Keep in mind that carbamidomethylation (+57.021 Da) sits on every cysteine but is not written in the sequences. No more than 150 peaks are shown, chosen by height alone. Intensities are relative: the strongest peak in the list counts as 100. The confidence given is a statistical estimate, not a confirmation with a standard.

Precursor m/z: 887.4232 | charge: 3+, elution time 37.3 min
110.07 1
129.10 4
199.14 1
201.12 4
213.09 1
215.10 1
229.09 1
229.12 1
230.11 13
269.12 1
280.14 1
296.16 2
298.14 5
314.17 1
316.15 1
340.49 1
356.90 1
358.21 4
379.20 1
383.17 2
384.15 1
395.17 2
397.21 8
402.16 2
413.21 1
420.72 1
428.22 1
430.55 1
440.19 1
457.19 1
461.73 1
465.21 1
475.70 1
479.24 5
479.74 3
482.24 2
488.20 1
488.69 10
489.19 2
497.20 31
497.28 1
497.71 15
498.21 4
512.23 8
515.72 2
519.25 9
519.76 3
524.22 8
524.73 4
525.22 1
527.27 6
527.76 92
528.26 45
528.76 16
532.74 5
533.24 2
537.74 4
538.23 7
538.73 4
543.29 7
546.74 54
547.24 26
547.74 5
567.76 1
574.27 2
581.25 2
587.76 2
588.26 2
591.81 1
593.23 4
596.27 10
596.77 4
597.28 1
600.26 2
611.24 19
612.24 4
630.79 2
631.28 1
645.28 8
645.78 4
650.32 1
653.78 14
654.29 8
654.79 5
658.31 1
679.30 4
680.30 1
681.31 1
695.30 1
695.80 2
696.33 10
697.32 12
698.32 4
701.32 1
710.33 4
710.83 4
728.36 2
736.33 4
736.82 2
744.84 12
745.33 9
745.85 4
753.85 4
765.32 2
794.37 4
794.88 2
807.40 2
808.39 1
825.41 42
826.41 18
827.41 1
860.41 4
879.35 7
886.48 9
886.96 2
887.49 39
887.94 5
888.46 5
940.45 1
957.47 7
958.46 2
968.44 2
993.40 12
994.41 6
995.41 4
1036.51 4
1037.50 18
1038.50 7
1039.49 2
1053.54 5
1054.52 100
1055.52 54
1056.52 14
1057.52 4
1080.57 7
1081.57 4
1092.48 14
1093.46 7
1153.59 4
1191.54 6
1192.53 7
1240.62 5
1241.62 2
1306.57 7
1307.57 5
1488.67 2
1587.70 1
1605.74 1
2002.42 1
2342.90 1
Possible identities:
#1 AAHDESPGNNVVDISVPPTTDGQKPN as its M+1 isotope (90%)
Modified residues: none | Molecular formula: C111H175N33O43 | Theoretical neutral mass: 2658.2522 Da | Matched intensity: 80% | Cleavages seen: 18 of 25 | Taxon: Homo sapiens | Neutral mass: 2659.248 Da (M+1 peak) | Order taken from the database: A1-H3, E5-S6, P7-G8, G22-Q23, P25-N26
Fragment ions: 230.11 y2, 358.21 y3, 543.29 y5, 658.31 y6, 860.41 y8, 957.47 y9, 479.24 y9++, 1054.52 y10, 527.76 y10++, 1153.59 y11, 1240.62 y12, 280.14 b3, 395.17 b4, 611.24 b6, 765.32 b8, 383.17 b8++, 879.35 b9, 440.19 b9++, 993.40 b10, 497.20 b10++, 1092.48 b11, 546.74 b11++, 1191.54 b12, 596.27 b12++, 1306.57 b13, 653.78 b13++, 710.33 b14++, 753.85 b15++, 1605.74 b16, 213.09 y2-NH3, 940.45 y9-NH3, 1036.51 y10-H2O, 1037.50 y10-NH3, 519.25 y10-NH3++, 825.41 y16-NH3++, 593.23 b6-H2O, 488.20 b10-H2O++, 488.69 b10-NH3++, 537.74 b11-H2O++, 538.23 b11-NH3++, 587.76 b12-NH3++, 645.28 b13-NH3++, 701.32 b14-H2O++, 1488.67 b15-H2O, 744.84 b15-H2O++, 794.37 b16-H2O++, 199.14 int VV, 201.12 int IS, 215.10 int VD, 229.09 int NN, 229.12 int DI, 269.12 int PGN, 296.16 int PPT, 298.14 int DIS-H2O, 314.17 int VVD, 316.15 int DIS, 397.21 int PPTT, 402.16 int TDGQ, 482.24 int PGNNV, 512.23 int PPTTD, 600.26 int PTTDGQ, 110.07 Imm-H, 479.74 y9++ isotope, 489.19 b10-NH3++ isotope, 497.71 b10++ isotope, 498.21 b10++ 2nd isotope, 528.26 y10++ isotope, 528.76 y10++ 2nd isotope, 538.73 b11-NH3++ isotope, 547.24 b11++ isotope, 547.74 b11++ 2nd isotope, 588.26 b12-NH3++ isotope, 596.77 b12++ isotope, 597.28 b12++ 2nd isotope, 612.24 b6 isotope, 645.78 b13-NH3++ isotope, 654.29 b13++ isotope, 654.79 b13++ 2nd isotope, 745.33 b15-H2O++ isotope, 794.88 b16-H2O++ isotope, 994.41 b10 isotope, 995.41 b10 2nd isotope, 1038.50 y10-NH3 isotope, 1039.49 y10-NH3 2nd isotope, 1055.52 y10 isotope, 1056.52 y10 2nd isotope, 1057.52 y10 3rd isotope, 1192.53 b12 isotope, 1241.62 y12 isotope, 1307.57 b13 isotope

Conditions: The sample is from Homo sapiens. Fragmentation used: HCD.